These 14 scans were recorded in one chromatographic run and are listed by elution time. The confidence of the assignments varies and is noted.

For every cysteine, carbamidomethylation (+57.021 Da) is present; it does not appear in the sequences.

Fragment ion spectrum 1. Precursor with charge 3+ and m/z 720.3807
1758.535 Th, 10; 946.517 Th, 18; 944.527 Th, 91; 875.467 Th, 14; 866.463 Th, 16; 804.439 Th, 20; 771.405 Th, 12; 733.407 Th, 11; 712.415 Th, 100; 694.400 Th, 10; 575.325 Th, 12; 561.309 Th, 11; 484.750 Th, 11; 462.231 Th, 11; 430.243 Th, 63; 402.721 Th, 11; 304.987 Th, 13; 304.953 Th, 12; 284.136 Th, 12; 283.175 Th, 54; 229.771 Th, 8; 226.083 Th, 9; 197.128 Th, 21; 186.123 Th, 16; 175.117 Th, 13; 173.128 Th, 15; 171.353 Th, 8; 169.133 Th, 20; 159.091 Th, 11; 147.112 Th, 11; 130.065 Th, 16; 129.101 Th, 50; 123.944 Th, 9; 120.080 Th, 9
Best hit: unassigned

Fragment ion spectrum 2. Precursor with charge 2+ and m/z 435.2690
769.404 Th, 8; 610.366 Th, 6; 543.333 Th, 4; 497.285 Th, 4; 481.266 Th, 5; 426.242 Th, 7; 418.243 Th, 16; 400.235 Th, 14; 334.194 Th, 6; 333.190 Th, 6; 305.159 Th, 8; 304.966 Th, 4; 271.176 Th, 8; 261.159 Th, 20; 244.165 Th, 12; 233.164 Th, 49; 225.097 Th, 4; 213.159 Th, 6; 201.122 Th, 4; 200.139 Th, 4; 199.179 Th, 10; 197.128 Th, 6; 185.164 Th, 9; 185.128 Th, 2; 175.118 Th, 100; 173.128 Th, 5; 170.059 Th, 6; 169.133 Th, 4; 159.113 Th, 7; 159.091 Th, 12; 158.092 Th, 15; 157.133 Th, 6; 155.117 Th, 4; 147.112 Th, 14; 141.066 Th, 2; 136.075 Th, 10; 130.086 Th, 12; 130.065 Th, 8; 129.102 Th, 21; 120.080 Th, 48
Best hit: unknown

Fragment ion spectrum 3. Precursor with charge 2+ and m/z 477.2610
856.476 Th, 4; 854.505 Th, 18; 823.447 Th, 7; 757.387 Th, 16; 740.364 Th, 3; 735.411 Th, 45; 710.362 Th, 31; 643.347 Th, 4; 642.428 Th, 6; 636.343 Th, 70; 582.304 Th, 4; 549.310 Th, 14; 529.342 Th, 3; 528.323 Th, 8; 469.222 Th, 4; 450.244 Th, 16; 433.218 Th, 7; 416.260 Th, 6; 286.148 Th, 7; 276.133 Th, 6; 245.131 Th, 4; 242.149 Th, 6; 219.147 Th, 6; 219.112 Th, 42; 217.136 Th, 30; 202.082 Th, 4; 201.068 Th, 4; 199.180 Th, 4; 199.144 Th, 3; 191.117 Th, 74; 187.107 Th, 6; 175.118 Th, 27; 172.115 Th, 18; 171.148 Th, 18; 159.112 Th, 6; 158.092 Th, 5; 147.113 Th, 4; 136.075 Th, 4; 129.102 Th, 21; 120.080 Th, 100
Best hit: unassigned

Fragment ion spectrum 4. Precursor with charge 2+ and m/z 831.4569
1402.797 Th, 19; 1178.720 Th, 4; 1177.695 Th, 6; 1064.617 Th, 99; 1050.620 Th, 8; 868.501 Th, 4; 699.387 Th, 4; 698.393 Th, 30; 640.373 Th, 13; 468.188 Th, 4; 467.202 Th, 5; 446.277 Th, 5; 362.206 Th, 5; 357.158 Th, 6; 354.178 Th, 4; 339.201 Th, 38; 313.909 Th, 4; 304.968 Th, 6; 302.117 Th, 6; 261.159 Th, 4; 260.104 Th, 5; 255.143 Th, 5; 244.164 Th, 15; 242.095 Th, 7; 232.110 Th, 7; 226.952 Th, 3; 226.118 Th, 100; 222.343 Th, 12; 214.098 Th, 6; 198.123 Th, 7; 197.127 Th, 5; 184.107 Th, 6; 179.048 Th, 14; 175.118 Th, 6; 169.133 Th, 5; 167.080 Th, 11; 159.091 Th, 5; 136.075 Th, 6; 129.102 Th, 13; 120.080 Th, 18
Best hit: no reliable match

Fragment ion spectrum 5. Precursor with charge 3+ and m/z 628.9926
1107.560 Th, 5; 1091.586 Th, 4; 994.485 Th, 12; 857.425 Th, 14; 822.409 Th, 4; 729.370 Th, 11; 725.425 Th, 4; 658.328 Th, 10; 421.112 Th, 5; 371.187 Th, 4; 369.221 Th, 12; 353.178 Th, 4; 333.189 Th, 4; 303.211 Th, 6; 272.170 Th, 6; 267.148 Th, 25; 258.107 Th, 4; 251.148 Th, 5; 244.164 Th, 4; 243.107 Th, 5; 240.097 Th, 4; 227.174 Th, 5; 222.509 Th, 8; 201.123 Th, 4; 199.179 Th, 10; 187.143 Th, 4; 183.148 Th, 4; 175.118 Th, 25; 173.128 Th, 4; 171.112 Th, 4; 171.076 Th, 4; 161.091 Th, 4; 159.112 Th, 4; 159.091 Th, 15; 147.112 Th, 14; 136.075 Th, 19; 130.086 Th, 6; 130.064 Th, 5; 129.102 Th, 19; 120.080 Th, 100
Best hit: FFQELILHQASMAPPR (confidence 98%)
Precursor error: -8.3 ppm | Explained intensity: 62% | Taxon: Mus musculus
Ion assignments:
1107.560 Th, 5 <y10+>; 1091.586 Th, 4 <?>; 994.485 Th, 12 <y9+>; 857.425 Th, 14 <y8+>; 822.409 Th, 4 <?>; 729.370 Th, 11 <y7+>; 725.425 Th, 4 <?>; 658.328 Th, 10 <y6+>; 421.112 Th, 5 <?>; 371.187 Th, 4 <internal QEL>; 369.221 Th, 12 <y3+>; 353.178 Th, 4 <internal QEL-H2O>; 333.189 Th, 4 <?>; 303.211 Th, 6 <?>; 272.170 Th, 6 <y2+>; 267.148 Th, 25 <a2+>; 258.107 Th, 4 <internal QE>; 251.148 Th, 5 <internal LH>; 244.164 Th, 4 <?>; 243.107 Th, 5 <?>; 240.097 Th, 4 <internal QE-H2O>; 227.174 Th, 5 <internal LI>; 222.509 Th, 8 <?>; 201.123 Th, 4 <?>; 199.179 Th, 10 <internal LI-CO>; 187.143 Th, 4 <?>; 183.148 Th, 4 <?>; 175.118 Th, 25 <y1+>; 173.128 Th, 4 <?>; 171.112 Th, 4 <?>; 171.076 Th, 4 <?>; 161.091 Th, 4 <?>; 159.112 Th, 4 <?>; 159.091 Th, 15 <?>; 147.112 Th, 14 <?>; 136.075 Th, 19 <?>; 130.086 Th, 6 <?>; 130.064 Th, 5 <?>; 129.102 Th, 19 <?>; 120.080 Th, 100 <F immonium>

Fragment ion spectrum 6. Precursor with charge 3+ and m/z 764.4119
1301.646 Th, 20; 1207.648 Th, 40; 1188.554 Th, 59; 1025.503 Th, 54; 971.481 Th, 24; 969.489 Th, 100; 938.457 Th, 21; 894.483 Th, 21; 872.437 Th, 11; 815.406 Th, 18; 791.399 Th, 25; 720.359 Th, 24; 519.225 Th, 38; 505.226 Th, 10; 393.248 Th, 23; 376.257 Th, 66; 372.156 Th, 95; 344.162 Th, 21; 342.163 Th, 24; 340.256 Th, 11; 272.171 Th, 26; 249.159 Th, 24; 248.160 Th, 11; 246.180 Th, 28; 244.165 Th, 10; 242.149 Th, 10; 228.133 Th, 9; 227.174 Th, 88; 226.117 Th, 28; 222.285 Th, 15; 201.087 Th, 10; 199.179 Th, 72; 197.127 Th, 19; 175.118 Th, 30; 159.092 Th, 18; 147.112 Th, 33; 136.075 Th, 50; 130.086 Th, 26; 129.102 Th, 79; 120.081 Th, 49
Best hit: unidentified

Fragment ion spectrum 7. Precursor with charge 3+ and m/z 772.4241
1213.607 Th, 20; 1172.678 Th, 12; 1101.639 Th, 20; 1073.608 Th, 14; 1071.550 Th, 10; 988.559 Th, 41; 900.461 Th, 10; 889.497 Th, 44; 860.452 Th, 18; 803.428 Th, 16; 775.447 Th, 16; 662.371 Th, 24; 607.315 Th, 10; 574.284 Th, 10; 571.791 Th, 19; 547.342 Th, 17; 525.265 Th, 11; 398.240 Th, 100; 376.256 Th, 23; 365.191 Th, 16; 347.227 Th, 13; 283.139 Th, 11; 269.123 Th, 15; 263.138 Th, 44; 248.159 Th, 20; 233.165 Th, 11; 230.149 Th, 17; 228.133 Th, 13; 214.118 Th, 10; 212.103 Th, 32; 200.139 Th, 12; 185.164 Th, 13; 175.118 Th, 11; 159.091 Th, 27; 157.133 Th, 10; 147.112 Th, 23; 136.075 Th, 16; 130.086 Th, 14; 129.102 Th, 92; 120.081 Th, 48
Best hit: unassigned

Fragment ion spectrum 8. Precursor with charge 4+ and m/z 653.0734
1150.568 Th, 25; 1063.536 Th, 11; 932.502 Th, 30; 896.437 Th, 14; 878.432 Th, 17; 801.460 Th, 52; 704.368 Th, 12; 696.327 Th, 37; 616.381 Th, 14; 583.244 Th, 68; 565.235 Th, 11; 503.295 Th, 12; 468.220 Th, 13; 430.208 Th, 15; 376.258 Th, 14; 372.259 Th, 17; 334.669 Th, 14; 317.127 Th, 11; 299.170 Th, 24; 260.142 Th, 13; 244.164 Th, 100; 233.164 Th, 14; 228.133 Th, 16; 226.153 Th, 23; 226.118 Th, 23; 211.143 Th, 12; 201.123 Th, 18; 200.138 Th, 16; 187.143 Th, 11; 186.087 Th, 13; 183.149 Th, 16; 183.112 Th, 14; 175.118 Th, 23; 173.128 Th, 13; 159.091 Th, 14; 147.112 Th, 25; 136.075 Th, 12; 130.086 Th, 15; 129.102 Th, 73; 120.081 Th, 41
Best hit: no confident match

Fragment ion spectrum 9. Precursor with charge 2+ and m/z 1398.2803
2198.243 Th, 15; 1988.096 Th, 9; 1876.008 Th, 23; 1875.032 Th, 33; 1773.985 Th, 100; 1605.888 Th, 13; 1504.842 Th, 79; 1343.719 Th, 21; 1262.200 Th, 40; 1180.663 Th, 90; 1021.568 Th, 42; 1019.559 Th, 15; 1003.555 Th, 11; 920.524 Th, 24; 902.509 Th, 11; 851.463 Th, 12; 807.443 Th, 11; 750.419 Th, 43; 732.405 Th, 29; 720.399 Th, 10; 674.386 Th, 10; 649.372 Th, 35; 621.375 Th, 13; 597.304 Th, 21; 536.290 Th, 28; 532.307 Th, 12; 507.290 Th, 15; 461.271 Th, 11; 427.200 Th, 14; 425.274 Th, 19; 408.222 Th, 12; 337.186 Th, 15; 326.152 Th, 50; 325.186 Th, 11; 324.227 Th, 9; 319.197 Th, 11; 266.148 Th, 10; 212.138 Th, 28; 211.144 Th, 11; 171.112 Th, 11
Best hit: AVTPPMPLLTPATPGGLPPAAAVAAAAATAK selected as M+1 (confidence 90%)
Explained intensity: 80%
Ion assignments:
2198.243 Th, 15 <y25+>; 1988.096 Th, 9 <y23+>; 1876.008 Th, 23 <?>; 1875.032 Th, 33 <y22+>; 1773.985 Th, 100 <y21+>; 1605.888 Th, 13 <y19+>; 1504.842 Th, 79 <y18+>; 1343.719 Th, 21 <?>; 1262.200 Th, 40 <y28++>; 1180.663 Th, 90 <y14+>; 1021.568 Th, 42 <b10+>; 1019.559 Th, 15 <?>; 1003.555 Th, 11 <b10-H2O+>; 920.524 Th, 24 <b9+>; 902.509 Th, 11 <b9-H2O+>; 851.463 Th, 12 <?>; 807.443 Th, 11 <b8+>; 750.419 Th, 43 <?>; 732.405 Th, 29 <?>; 720.399 Th, 10 <?>; 674.386 Th, 10 <y8+>; 649.372 Th, 35 <internal PPMPLL>; 621.375 Th, 13 <?>; 597.304 Th, 21 <b6+>; 536.290 Th, 28 <internal PPMPL>; 532.307 Th, 12 <y6+>; 507.290 Th, 15 <internal PPAAAV>; 461.271 Th, 11 <y5+>; 427.200 Th, 14 <internal TPPM>; 425.274 Th, 19 <internal PLLT>; 408.222 Th, 12 <internal PPAAA>; 337.186 Th, 15 <internal PPAA>; 326.152 Th, 50 <internal PPM>; 325.186 Th, 11 <internal PGGL>; 324.227 Th, 9 <internal PLL>; 319.197 Th, 11 <y3+>; 266.148 Th, 10 <internal PPA>; 212.138 Th, 28 <?>; 211.144 Th, 11 <internal PL>; 171.112 Th, 11 <b2+>

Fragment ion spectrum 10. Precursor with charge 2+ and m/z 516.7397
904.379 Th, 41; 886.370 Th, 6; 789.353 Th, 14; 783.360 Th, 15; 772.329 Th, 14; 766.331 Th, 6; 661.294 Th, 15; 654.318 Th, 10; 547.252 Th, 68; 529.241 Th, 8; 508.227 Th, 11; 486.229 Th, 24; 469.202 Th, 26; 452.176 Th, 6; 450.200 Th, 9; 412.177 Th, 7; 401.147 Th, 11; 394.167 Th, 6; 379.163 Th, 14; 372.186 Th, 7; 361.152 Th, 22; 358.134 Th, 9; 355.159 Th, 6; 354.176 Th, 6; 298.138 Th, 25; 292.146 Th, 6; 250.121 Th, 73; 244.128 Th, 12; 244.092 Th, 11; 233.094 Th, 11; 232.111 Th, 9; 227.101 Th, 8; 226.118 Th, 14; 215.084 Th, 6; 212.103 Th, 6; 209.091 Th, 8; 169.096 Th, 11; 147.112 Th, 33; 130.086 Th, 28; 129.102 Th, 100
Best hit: not identified

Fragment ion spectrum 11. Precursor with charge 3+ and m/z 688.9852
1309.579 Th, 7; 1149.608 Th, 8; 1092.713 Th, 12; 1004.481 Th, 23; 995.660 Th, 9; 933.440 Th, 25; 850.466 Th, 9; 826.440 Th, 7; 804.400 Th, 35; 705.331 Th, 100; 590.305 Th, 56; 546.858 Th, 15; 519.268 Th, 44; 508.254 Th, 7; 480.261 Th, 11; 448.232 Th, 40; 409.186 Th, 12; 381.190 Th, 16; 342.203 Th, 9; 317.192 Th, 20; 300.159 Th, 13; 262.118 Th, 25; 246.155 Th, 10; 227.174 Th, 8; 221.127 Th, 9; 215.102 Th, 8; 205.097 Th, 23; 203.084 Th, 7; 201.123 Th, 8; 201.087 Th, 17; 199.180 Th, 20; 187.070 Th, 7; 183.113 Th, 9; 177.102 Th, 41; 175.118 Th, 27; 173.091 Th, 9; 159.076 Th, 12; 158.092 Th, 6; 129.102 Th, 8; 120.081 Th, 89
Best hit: no peptide assigned

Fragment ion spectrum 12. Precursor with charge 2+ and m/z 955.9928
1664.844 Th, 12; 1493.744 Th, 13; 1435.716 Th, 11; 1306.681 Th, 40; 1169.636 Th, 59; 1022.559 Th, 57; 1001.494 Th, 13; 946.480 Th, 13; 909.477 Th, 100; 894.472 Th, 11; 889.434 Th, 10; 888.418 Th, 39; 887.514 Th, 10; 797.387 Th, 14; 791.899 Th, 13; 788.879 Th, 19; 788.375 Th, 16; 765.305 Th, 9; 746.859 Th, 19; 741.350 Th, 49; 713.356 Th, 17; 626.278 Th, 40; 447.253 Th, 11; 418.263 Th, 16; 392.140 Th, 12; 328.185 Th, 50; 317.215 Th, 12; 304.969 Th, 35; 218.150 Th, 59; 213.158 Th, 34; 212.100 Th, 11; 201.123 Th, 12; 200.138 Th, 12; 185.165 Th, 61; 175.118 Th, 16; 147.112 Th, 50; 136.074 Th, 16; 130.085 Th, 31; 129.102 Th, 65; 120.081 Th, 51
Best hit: unknown

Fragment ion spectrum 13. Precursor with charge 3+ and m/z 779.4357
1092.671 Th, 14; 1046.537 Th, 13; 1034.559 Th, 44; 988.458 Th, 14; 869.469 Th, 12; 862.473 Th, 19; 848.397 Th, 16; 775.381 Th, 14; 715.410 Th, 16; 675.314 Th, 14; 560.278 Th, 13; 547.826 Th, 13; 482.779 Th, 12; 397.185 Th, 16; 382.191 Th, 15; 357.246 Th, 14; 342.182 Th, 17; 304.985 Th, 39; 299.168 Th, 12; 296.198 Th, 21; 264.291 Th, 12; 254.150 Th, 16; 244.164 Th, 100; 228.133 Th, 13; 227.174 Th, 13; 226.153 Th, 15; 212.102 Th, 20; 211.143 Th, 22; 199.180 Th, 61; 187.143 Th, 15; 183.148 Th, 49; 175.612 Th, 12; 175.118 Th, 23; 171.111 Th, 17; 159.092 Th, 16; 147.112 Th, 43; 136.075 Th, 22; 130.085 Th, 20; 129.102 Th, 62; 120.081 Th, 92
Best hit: unassigned

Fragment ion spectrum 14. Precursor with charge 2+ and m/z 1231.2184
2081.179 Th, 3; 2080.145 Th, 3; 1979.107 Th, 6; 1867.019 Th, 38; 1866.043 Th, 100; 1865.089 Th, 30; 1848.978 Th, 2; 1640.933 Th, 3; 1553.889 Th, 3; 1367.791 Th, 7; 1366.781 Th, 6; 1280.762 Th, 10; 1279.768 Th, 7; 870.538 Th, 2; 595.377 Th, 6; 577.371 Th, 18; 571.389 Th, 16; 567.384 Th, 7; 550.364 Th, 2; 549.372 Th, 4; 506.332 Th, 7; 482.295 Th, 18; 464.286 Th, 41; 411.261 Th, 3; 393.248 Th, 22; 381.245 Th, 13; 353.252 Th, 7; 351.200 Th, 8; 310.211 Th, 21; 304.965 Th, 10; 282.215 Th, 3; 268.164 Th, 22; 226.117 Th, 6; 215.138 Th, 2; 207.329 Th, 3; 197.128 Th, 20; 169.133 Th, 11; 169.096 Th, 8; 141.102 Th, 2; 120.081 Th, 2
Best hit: APVIVIPQSSLSTNAVVVDLGLIR (confidence 30%)
Ion assignments:
2081.179 Th, 3 <y20+>; 2080.145 Th, 3 <?>; 1979.107 Th, 6 <?>; 1867.019 Th, 38 <?>; 1866.043 Th, 100 <?>; 1865.089 Th, 30 <?>; 1848.978 Th, 2 <?>; 1640.933 Th, 3 <?>; 1553.889 Th, 3 <?>; 1367.791 Th, 7 <?>; 1366.781 Th, 6 <?>; 1280.762 Th, 10 <?>; 1279.768 Th, 7 <?>; 870.538 Th, 2 <?>; 595.377 Th, 6 <?>; 577.371 Th, 18 <?>; 571.389 Th, 16 <y5+>; 567.384 Th, 7 <?>; 550.364 Th, 2 <?>; 549.372 Th, 4 <?>; 506.332 Th, 7 <?>; 482.295 Th, 18 <?>; 464.286 Th, 41 <?>; 411.261 Th, 3 <?>; 393.248 Th, 22 <?>; 381.245 Th, 13 <b4+>; 353.252 Th, 7 <a4+>; 351.200 Th, 8 <?>; 310.211 Th, 21 <?>; 304.965 Th, 10 <?>; 282.215 Th, 3 <?>; 268.164 Th, 22 <b3+>; 226.117 Th, 6 <?>; 215.138 Th, 2 <?>; 207.329 Th, 3 <?>; 197.128 Th, 20 <?>; 169.133 Th, 11 <?>; 169.096 Th, 8 <b2+>; 141.102 Th, 2 <a2+>; 120.081 Th, 2 <?>

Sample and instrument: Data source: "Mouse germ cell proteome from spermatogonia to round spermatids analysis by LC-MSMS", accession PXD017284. Sample from Mus musculus. Recorded for this sample: material: male germ cells; fraction: fraction 5. Protease: trypsin. Acquisition: HCD on Q Exactive HF.